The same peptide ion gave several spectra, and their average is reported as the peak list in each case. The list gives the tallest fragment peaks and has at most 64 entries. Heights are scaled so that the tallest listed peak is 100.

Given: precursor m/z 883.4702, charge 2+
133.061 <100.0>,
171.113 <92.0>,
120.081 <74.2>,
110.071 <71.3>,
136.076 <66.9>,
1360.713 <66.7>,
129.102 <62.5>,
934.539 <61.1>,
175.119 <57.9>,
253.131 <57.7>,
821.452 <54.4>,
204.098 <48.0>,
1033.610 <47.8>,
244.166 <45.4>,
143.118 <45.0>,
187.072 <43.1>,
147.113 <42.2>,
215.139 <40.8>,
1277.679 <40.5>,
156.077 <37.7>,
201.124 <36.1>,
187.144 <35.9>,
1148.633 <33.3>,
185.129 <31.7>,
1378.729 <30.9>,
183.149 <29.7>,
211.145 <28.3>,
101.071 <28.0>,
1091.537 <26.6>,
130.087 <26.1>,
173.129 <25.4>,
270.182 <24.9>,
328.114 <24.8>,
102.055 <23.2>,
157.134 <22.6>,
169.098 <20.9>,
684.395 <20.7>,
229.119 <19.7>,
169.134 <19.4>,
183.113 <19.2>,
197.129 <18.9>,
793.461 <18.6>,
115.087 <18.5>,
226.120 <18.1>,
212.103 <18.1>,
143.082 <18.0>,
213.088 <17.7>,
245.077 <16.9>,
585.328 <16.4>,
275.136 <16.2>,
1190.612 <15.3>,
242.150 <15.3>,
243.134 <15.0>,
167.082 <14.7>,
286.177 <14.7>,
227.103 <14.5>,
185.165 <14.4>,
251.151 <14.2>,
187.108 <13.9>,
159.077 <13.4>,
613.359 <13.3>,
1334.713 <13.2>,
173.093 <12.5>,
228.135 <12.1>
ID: VAVTELAHIVDETLAAN - 99%
Modified residues: none | Chemical formula: C77H128N20O27 | Monoisotopic mass: 1764.9258 Da | Order taken from the database: V1-A2, T4-L6
Peak annotations: 133.06: y1 | 171.11: b2 | 110.07: immonium H | 1360.71: b13-H2O | 934.54: b9 | 821.45: b8 | 204.10: y2 | 1033.61: b10 | 143.12: a2 | 187.07: y2-NH3 | 1277.68: b12 | 1148.63: b11 | 1378.73: b13 | 270.18: b3 | 102.06: immonium E | 684.40: b7 | 793.46: a8 | 275.14: y3 | 286.18: int(TLA) | 613.36: b6

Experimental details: The sample was prepared from Escherichia coli. Acquired with HCD fragmentation.